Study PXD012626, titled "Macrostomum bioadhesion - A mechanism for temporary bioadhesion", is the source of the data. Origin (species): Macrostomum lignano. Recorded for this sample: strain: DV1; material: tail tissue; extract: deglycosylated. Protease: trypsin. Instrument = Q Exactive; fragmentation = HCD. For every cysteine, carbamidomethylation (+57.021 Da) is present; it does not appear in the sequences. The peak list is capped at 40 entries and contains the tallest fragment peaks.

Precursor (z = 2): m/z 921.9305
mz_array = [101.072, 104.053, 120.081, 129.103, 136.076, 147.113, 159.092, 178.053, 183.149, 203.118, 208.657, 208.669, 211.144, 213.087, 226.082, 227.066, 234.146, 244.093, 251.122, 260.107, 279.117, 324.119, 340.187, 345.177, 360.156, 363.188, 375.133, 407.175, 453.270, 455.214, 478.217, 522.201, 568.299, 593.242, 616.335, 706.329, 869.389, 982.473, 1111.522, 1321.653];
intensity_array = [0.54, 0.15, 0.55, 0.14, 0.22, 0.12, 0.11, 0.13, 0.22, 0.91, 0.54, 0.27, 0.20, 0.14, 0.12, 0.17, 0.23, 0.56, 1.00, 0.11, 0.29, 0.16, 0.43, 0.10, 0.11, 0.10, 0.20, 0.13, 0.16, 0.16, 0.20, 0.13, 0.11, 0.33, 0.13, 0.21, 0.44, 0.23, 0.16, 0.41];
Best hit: FMQDPLEIYIDDESK - 99%
PTMs: none | Elemental formula: C82H123N17O29S | Calculated monoisotopic mass: 1841.8393 Da | Precursor mass error: +3.9 ppm | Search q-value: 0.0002
Ions assigned: a2+ = 251.12; int QD = 244.09; imm(F) = 120.08; imm(Q) = 101.07; y7+ = 869.39; int PLE = 340.19; y11+ = 1321.65; y5+ = 593.24; b2+ = 279.12; y8+ = 982.47; y2+ = 234.15; int PL-CO = 183.15; imm(Y) = 136.08; y6+ = 706.33; int PL = 211.14; y4+ = 478.22; int MQD = 375.13; y9+ = 1111.52; int PLEI = 453.27; int DPLE = 455.21; imm(M) = 104.05; int DP = 213.09; y1-H2O+ = 129.10; b4+ = 522.20; int PLEIY = 616.34; b3+ = 407.18; y1+ = 147.11; int MQ = 260.11; y3-H2O+ = 345.18; y3+ = 363.19